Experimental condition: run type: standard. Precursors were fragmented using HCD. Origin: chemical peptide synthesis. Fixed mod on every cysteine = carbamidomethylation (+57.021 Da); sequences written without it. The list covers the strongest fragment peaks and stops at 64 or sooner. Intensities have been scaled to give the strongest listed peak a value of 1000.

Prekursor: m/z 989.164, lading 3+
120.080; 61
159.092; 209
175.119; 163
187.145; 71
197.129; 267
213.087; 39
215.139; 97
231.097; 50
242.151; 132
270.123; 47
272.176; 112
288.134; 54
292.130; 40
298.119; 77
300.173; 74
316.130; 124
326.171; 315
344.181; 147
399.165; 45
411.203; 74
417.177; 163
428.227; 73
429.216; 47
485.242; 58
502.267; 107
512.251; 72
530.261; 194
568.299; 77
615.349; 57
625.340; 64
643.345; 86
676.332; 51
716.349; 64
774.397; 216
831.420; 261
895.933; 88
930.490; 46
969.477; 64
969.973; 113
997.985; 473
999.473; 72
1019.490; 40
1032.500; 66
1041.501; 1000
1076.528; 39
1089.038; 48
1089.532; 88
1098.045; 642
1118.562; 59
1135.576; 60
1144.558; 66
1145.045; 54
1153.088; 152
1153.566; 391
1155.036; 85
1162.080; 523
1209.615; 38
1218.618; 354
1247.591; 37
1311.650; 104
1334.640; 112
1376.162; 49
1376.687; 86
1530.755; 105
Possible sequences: {"LTEWLQLSGFENPVSESTTLCLRER": "very high, 99%"}
Modified residues: only the fixed ones
Chemical formula: C129H205N35O43S
Monoisotopic mass: 2964.4651 Da
Explained intensity: 92%
Ion assignments:
120.080; 61 = immonium F
159.092; 209 = immonium W
175.119; 163 = y1
187.145; 71 = a2
197.129; 267 = b2-18
213.087; 39 = TE-18 internal
215.139; 97 = b2
231.097; 50 = TE internal
242.151; 132 = LQ internal
270.123; 47 = ?
272.176; 112 = WL-28 internal
288.134; 54 = EW-28 internal
292.130; 40 = SGF internal
298.119; 77 = EW-18 internal
300.173; 74 = WL internal
316.130; 124 = EW internal
326.171; 315 = b3-18
344.181; 147 = b3
399.165; 45 = TEW-18 internal
411.203; 74 = EWL-18 internal
417.177; 163 = TEW internal
428.227; 73 = WLQ internal
429.216; 47 = EWL internal
485.242; 58 = ?
502.267; 107 = a4
512.251; 72 = b4-18
530.261; 194 = b4
568.299; 77 = y9^2+
615.349; 57 = a5
625.340; 64 = b5-18
643.345; 86 = b5
676.332; 51 = y11^2+
716.349; 64 = y5-17
774.397; 216 = y13^2+
831.420; 261 = y14^2+
895.933; 88 = y15^2+
930.490; 46 = y7-17
969.477; 64 = y16^2+
969.973; 113 = y16^2+ iso1
997.985; 473 = y17^2+
999.473; 72 = ?
1019.490; 40 = ?
1032.500; 66 = y18-18^2+
1041.501; 1000 = y18^2+
1076.528; 39 = ?
1089.038; 48 = y19-18^2+
1089.532; 88 = y19-17^2+
1098.045; 642 = y19^2+
1118.562; 59 = y9-17
1135.576; 60 = y9
1144.558; 66 = ?
1145.045; 54 = ?
1153.088; 152 = ?
1153.566; 391 = y20-17^2+
1155.036; 85 = ?
1162.080; 523 = y20^2+
1209.615; 38 = y21-18^2+
1218.618; 354 = y21^2+
1247.591; 37 = y10-17
1311.650; 104 = y22^2+
1334.640; 112 = y11-17
1376.162; 49 = y23^2+
1376.687; 86 = ?
1530.755; 105 = y13-17